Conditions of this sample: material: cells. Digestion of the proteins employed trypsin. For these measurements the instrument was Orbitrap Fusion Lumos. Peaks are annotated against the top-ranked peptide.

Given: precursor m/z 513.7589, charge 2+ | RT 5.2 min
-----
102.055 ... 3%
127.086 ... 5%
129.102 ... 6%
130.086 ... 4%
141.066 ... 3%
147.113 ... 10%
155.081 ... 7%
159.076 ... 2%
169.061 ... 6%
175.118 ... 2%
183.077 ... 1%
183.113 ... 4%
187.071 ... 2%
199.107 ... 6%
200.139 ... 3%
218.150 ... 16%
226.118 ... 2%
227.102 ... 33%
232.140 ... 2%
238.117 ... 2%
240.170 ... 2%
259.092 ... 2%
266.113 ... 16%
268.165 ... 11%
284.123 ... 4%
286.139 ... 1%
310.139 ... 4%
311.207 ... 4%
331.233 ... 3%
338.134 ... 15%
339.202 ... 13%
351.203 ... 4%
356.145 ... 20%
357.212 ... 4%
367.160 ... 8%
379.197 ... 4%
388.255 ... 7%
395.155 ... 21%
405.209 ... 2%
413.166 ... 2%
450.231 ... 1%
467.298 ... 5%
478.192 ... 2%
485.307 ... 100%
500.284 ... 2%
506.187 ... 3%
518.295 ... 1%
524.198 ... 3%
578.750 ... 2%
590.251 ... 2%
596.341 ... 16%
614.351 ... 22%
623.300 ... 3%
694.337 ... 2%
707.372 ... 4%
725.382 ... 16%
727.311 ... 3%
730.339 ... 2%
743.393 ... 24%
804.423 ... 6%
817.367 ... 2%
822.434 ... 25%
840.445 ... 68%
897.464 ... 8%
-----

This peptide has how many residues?
10 amino acid residues.

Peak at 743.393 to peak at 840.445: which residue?
The residue matching the gap of 97.052 is proline (P), residue mass 97.053.

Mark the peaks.
y1 at 147.113, y2 at 218.150, y3 at 331.233, y4 at 388.255, y5 at 485.307, y6 at 614.351, y7 at 743.393, y8 at 840.445, y9 at 897.464, b2 at 187.071, b3 at 284.123, b4 at 413.166, y1-H2O at 129.102, y1-NH3 at 130.086, y2-H2O at 200.139, y6-H2O at 596.341, y7-H2O at 725.382, y8-H2O at 822.434, b2-H2O at 169.061, b3-H2O at 266.113, b4-H2O at 395.155, b5-H2O at 524.198, a1 at 102.055, a2 at 159.076, GP-CO internal at 127.086, GP internal at 155.081, PE-CO internal at 199.107, PE internal at 227.102, EE internal at 259.092, PGL internal at 268.165, PEE-H2O internal at 338.134, PGLA internal at 339.202, PEE internal at 356.145, PEEPGL internal at 623.300

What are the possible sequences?
EGPEEPGLAK
ID confidence: 0.99

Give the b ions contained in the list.
b2, b3 and b4.

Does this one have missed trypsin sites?
No missed sites.

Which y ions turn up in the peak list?
y1, y2, y3, y4, y5, y6, y7, y8 and y9.